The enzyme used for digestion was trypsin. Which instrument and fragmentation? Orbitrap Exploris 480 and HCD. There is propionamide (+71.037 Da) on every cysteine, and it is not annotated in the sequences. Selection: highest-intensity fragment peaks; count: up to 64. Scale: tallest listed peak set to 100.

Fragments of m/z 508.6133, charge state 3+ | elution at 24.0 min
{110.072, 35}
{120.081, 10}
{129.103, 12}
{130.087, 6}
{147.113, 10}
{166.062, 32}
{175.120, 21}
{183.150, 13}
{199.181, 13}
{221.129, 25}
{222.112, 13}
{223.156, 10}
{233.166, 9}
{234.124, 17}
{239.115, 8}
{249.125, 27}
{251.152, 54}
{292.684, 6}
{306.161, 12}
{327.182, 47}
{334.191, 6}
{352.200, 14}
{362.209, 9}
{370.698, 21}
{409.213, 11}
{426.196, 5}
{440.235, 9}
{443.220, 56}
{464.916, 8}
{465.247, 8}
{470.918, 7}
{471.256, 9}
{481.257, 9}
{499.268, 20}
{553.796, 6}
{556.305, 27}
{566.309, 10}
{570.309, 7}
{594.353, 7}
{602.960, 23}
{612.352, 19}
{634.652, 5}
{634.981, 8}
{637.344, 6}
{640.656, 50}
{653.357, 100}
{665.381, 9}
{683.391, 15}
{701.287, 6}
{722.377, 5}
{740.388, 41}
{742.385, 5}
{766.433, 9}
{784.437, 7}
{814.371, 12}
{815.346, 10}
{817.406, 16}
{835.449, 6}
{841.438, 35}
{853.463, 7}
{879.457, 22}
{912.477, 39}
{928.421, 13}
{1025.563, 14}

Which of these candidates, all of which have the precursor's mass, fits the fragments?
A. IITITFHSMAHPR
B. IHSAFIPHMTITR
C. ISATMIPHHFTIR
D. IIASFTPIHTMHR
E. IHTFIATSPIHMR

IHTFIATSPIHMR, labeled E. Matched fragment ions of the b and y series: 2 for A, 5 for B, 1 for C, 3 for D and 19 for E.

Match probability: 99%
Explained peaks: 110.07: imm H; 120.08: imm F; 175.12: y1; 221.13: int(TF-CO); 222.11: y3++; 223.16: a2; 239.12: int(HT); 249.13: int(TF); 251.15: b2; 306.16: y2; 327.18: y5++; 334.19: b3-H2O; 352.20: b3; 362.21: int(TFI); 370.70: y6++; 426.20: y3-NH3; 443.22: y3; 470.92: y12+++; 471.26: y12+++ isotope; 481.26: b4-H2O; 499.27: b4; 556.31: y4; 612.35: b5; 637.34: y11++; 653.36: y5; 665.38: b6-H2O; 683.39: b6; 722.38: y6-H2O; 740.39: y6; 766.43: b7-H2O; 784.44: b7; 841.44: y7; 853.46: b8-H2O; 912.48: y8; 1025.56: y9